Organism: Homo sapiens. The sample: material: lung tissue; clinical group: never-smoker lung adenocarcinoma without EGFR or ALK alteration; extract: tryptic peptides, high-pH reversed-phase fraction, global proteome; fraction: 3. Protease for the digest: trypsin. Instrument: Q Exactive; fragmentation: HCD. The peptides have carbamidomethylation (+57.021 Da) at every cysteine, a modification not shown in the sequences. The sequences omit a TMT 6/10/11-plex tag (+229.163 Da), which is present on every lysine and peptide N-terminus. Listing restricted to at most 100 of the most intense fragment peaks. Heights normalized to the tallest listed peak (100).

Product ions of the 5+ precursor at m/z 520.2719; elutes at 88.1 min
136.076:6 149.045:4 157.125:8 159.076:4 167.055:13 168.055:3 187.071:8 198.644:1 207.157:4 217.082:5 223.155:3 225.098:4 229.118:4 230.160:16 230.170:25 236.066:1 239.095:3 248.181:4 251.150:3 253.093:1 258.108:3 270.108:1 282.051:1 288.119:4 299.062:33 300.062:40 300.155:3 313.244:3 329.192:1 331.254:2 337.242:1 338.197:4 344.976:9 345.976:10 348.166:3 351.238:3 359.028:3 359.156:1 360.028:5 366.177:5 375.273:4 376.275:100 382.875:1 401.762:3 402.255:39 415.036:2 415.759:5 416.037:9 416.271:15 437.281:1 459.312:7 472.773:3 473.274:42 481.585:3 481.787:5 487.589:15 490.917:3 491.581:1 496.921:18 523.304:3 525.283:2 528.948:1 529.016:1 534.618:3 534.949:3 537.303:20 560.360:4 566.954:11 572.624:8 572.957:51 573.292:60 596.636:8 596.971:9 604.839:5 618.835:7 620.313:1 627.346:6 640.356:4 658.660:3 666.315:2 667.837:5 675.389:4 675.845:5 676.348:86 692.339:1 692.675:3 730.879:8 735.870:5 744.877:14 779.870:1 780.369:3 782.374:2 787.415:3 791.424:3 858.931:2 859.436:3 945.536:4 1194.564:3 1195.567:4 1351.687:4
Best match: NKEDQYDHLDAADM(+15.99)TK, high, 90%
Mods: oxidation on M14; Precursor mass error: +7.1 ppm; Cleavages seen: 13 of 15; Organism: Homo sapiens; Measured neutral mass: 2596.323 Da; Stretches of unproven order: N1-K2, M14-T15
Assigned peaks:
376.275,y1
676.348,b7²⁺
573.292,b10³⁺ 13C
572.957,b10³⁺
473.274,b4²⁺
230.170,tag ion
537.303,b5²⁺
496.921,b8³⁺
230.160,y2-H2O²⁺
744.877,b8²⁺
596.971,b11³⁺ 13C
187.071,int(DA)
596.636,b11³⁺
618.835,b6²⁺
459.312,y2-H2O
136.076,Imm-Y
366.177,int(DHL)
667.837,b7-NH3²⁺
415.759,b3²⁺
735.870,b8-H2O²⁺
675.389,y4-CH4SO
229.118,int(LD)
560.360,y3-CH4SO
159.076,int(DA-CO)
1351.687,b7
945.536,b4
225.098,int(DH-CO)
859.436,b10²⁺ 13C
534.949,b9³⁺ 13C
258.108,int(DAA)
223.155,int(HL-CO)
351.238,b2²⁺
251.150,int(HL)
300.155,int(LDA)
658.660,b13³⁺
534.618,b9³⁺
858.931,b10²⁺
620.313,b12³⁺
253.093,int(DH)